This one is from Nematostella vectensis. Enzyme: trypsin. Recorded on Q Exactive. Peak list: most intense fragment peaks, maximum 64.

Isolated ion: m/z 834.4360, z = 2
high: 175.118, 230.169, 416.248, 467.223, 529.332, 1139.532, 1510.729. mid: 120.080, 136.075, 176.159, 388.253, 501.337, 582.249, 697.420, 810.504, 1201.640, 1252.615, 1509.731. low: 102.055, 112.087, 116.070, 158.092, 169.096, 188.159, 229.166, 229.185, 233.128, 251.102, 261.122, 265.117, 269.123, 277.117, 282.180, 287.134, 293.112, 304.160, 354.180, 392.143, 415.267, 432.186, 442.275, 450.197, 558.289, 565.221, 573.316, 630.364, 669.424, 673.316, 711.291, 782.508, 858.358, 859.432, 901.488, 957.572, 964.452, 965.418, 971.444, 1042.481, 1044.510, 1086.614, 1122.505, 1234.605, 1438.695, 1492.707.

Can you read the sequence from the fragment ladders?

Given a precursor m/z of 834.4360 and a charge of 2+, the neutral mass equals 1666.857 Da.

y series (read from the C-terminus; start 19.018, water plus a proton):
y1 175.118: +156.100 = R
y2 304.160: +129.042 = E
y3 467.223: +163.063 = Y
y4 582.249: +115.026 = D
y5 711.291: +129.042 = E
y6 858.358: +147.067 = F
y7 971.444: +113.086 = L/I
y8 1042.481: +71.037 = A
y9 1139.532: +97.051 = P
y10 1252.615: +113.083 = L/I
The last y ion falls 415.25 short of MH+, which corresponds to W with the terminal +229.16

b ladder, starting at 1.007 for a proton, read from the N-terminus:
b1 416.248: +415.241 = W with the terminal +229.16
b2 529.332: +113.084 = L/I
b4 697.420: +168.088 = a gap that may be A + P (this step gives no order)
b5 810.504: +113.084 = L/I
b6 957.572: +147.068 = F
b7 1086.614: +129.042 = E
b8 1201.640: +115.026 = D
Subtracting water and the last b ion from MH+: 448.21 = a gap of unknown composition

The spectrum matches (tmt)-WLPAIFEDYER, whose calculated mass is 1666.856 Da. Caveat: nothing in these steps tells L from I.

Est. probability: 0.99
Matched peaks:
102.055 → immonium E
112.087 → immonium R-NH3
120.080 → immonium F
136.075 → immonium Y
158.092 → y1-NH3
169.096 → int PA
175.118 → y1
230.169 → tag ion
265.117 → int YE-CO
277.117 → int FE
282.180 → int LPA
287.134 → y2-NH3
293.112 → int YE
304.160 → y2
388.253 → a1
392.143 → int FED
416.248 → b1
450.197 → y3-NH3
467.223 → y3
501.337 → a2
529.332 → b2
558.289 → int PAIFE
565.221 → y4-NH3
582.249 → y4
669.424 → a4
673.316 → int PAIFED
697.420 → b4
711.291 → y5
782.508 → a5
810.504 → b5
858.358 → y6
957.572 → b6
971.444 → y7
1042.481 → y8
1086.614 → b7
1122.505 → y9-NH3
1139.532 → y9
1201.640 → b8
1234.605 → y10-H2O
1252.615 → y10